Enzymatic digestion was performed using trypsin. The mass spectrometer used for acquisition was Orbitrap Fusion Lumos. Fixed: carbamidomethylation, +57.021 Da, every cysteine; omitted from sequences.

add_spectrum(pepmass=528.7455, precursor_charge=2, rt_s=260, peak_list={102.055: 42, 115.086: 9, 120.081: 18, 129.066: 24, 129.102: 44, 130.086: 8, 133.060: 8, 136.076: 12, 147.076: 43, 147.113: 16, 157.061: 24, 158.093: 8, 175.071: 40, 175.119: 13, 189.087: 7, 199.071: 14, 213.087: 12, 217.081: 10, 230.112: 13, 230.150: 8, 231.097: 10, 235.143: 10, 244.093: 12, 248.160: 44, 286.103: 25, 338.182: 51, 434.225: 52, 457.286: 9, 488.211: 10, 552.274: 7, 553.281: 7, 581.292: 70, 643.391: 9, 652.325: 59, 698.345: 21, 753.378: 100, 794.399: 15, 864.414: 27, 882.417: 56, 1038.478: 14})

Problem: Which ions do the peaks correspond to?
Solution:
- imm. E, 102.06
- imm. F, 120.08
- y1-H2O, 129.10
- y1-NH3, 130.09
- a2, 147.08
- y1, 147.11
- b2-H2O, 157.06
- b2, 175.07
- internal-SE-CO, 189.09
- internal-SE-H2O, 199.07
- internal-ET-H2O, 213.09
- internal-SE, 217.08
- y2-H2O, 230.15
- internal-ET, 231.10
- y2, 248.16
- b3-H2O, 286.10
- y4, 434.23
- y5, 581.29
- y6, 652.33
- y7, 753.38
- y8-H2O, 864.41
- y8, 882.42

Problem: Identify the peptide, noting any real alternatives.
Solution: SSETAFGETK - 99%

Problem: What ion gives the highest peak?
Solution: The identity of the m/z 753.378 peak is y7: the last 7 residues (TAFGETK), charge 1+.

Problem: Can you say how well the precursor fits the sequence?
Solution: Computed m/z 528.7458, giving -0.6 ppm error.